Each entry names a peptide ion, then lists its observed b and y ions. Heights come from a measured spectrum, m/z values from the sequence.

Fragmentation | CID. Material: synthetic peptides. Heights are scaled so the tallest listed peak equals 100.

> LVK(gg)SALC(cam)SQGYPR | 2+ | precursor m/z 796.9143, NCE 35
272.172 24 y2
435.235 7 y3
455.298 26 b3
492.257 21 y4
542.330 6 b4
613.367 9 b5
620.315 7 y5
690.838 100 y11^2
707.347 21 y6
709.858 2 b12^2
726.451 16 b6
740.372 26 y12^2
867.378 33 y7
886.482 10 b7
973.514 4 b8
980.462 26 y8
1051.499 19 y9
1101.572 11 b9
1138.531 54 y10
1158.594 4 b10
1321.657 29 b11
1380.669 3 y11
1418.710 1 b12

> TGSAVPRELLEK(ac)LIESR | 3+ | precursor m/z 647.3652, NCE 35
246.108 2 b3
262.151 15 y2
317.146 3 b4
391.194 30 y3
394.237 3 y6^2
416.214 16 b5
456.251 2 b9^2
458.759 5 y7^2
504.278 48 y4
513.267 5 b6
515.301 3 y8^2
571.843 6 y9^2
577.314 5 b11^2
617.362 22 y5
662.367 20 b12^2
669.368 9 b7
718.909 41 b13^2
762.941 100 y12^2
775.451 41 b14^2
787.467 7 y6
812.475 26 y13^2
839.972 30 b15^2
847.994 28 y14^2
883.488 9 b16^2
891.510 33 y15^2
911.495 4 b9
916.510 8 y7
920.020 5 y16^2
1024.579 4 b10
1029.594 2 y8
1153.621 2 b11

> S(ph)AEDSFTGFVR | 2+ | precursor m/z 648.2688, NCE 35
239.043 16 b2
274.187 46 y2
290.166 2 y5^2
368.085 32 b3
407.216 3 y7^2
421.256 31 y3
464.730 2 y8^2
478.277 91 y4
483.112 16 b4
529.251 14 y9^2
564.770 7 y10^2
570.144 45 b5
579.325 100 y5
717.213 6 b6
726.393 53 y6
813.425 39 y7
818.260 11 b7
928.452 89 y8
1022.350 15 b9
1057.495 12 y9
1121.419 17 b10

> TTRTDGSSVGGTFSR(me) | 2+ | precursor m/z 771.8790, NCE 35
276.167 2 y2
359.204 4 b3
360.170 5 b7^2
403.686 1 b8^2
412.717 3 y8^2
423.235 3 y3
453.220 4 b9^2
456.233 2 y9^2
460.251 2 b4
481.731 2 b10^2
510.241 2 b11^2
524.283 3 y4
575.278 71 b5
581.304 4 y5
632.300 3 b6
634.299 1 b13^2
638.326 20 y6
670.831 2 y13^2
677.815 16 b14^2
719.332 7 b7
721.355 4 y14^2
737.394 11 y7
806.364 2 b8
824.426 12 y8
905.432 8 b9
911.458 5 y9
962.454 2 b10
968.480 100 y10
1019.475 2 b11
1083.506 8 y11
1120.523 4 b12
1184.554 16 y12
1267.591 4 b13
1354.623 16 b14

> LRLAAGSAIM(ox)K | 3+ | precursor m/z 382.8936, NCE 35
239.638 22 y4^2
263.179 44 b5^2
283.154 33 y5^2
291.690 22 b6^2
311.665 78 y6^2
335.206 44 b7^2
347.184 22 y7^2
370.724 100 b8^2
407.232 67 y3
454.314 22 b4
478.269 33 y4
500.784 22 b10^2
525.351 44 b5
565.301 22 y5
582.372 11 b6
622.323 22 y6

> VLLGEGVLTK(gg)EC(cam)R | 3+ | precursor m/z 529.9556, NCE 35
213.160 8 b2
326.244 1 b3
404.193 2 y5^2
460.735 1 y6^2
538.779 1 y8^2
603.301 1 y9^2
631.812 20 y10^2
688.354 100 y11^2
744.896 4 y12^2

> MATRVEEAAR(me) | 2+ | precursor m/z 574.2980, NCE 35
189.135 35 y1
203.085 3 b2
260.172 4 y2
304.133 6 b3
331.209 59 y3
344.685 1 y6^2
409.197 2 b7^2
422.735 5 y7^2
444.716 4 b8^2
460.251 67 y4
473.259 10 y8^2
480.234 3 b9^2
508.778 8 y9^2
559.302 9 b5
589.294 34 y5
688.362 100 y6
817.387 81 b7
844.464 2 y7
888.424 29 b8
959.461 96 b9

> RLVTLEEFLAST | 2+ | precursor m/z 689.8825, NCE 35
207.098 3 y2
278.135 2 y3
369.261 4 b3
391.219 3 y4
470.309 3 b4
494.777 8 b8^2
538.287 10 y5
551.319 46 b9^2
583.393 9 b5
586.837 100 b10^2
630.353 72 b11^2
667.330 22 y6
712.435 8 b6
796.372 5 y7
841.478 10 b7
909.456 2 y8
988.546 18 b8
1010.504 3 y9
1101.630 31 b9
1172.667 45 b10
1259.699 2 b11

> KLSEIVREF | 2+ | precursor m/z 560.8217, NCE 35
242.186 9 b2
329.218 2 b3
413.761 5 b7^2
440.232 3 y7^2
451.230 13 y3
458.261 3 b4
478.282 18 b8^2
550.298 15 y4
571.345 4 b5
663.382 24 y5
670.413 5 b6
792.425 16 y6
826.515 3 b7
879.457 100 y7
955.557 2 b8
992.541 50 y8

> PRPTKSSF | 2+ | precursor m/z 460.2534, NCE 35
166.086 19 y1
226.634 2 b4^2
234.626 4 y4^2
253.118 23 y2
254.161 37 b2
285.150 2 y5^2
290.682 7 b5^2
334.198 24 b6^2
340.150 7 y3
351.214 6 b3
377.714 60 b7^2
411.727 2 y7^2
452.262 100 b4
468.245 4 y4
569.293 3 y5
580.357 56 b5
666.346 36 y6
667.389 25 b6
754.421 3 b7
822.447 2 y7

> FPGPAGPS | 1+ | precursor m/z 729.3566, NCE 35
245.128 2 b2
260.124 15 y3
302.150 1 b3
331.161 2 y4
399.203 3 b4
428.214 29 y5
470.240 45 b5
485.235 100 y6
527.261 74 b6
582.288 57 y7
624.314 9 b7

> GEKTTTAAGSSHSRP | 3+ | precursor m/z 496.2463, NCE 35
187.071 4 b2
248.635 6 y4^2
272.172 3 y2
292.151 9 y5^2
315.166 7 b3
335.667 7 y6^2
359.204 20 y3
364.178 16 y7^2
380.695 6 b8^2
399.696 19 y8^2
409.206 3 b9^2
416.214 16 b4
435.215 20 y9^2
452.722 16 b10^2
485.739 13 y10^2
496.263 3 y4
517.262 3 b5
536.263 30 y11^2
564.768 9 b12^2
583.295 17 y5
586.786 100 y12^2
608.284 6 b13^2
618.309 6 b6
650.834 30 y13^2
670.327 12 y6
686.334 23 b14^2
689.346 9 b7
727.348 19 y7
760.384 1 b8
798.385 6 y8
817.405 1 b9
904.437 1 b10
970.470 3 y10